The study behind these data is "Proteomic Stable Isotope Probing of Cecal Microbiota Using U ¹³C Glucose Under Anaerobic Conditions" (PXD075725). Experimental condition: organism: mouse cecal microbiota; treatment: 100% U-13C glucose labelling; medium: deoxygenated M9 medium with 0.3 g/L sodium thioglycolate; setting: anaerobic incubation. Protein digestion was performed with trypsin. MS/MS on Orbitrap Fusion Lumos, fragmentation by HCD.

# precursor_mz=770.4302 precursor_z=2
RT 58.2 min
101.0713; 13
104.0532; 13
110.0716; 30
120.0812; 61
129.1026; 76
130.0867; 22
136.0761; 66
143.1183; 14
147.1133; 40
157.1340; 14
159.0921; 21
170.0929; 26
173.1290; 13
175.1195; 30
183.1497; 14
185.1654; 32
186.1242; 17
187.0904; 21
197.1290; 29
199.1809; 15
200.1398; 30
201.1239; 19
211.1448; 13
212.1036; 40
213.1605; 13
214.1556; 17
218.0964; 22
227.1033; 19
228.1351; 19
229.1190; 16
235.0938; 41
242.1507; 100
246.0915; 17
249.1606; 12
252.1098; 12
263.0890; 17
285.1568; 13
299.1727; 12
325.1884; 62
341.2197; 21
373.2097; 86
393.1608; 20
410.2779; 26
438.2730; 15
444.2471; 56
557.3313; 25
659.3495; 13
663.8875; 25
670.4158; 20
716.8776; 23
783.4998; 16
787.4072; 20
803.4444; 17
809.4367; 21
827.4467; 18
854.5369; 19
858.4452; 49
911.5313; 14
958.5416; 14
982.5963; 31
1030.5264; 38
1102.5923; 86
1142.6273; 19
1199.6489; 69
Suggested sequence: GAIVGC[Carbamidomethyl]GAALLLAPEK 99%
Molecular formula: C68H118N18O20S
Monoisotopic mass: 1538.8490 Da
Bond coverage: 11 of 15
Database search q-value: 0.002
Neutral mass: 1538.846 Da
Peptide ends: one end was not made by the enzyme
Order not shown by the fragments: G1-I3, G7-A8, P14-E15
Assigned peaks: 101.07 is a2; 129.10 is y1-H2O; 130.09 is y1-NH3; 147.11 is y1; 214.16 is a3; 242.15 is b3; 341.22 is b4; 373.21 is y3; 444.25 is y4; 557.33 is y5; 670.42 is y6; 783.50 is y7; 854.54 is y8; 982.60 is y10; 1142.63 is y11; 1199.65 is y12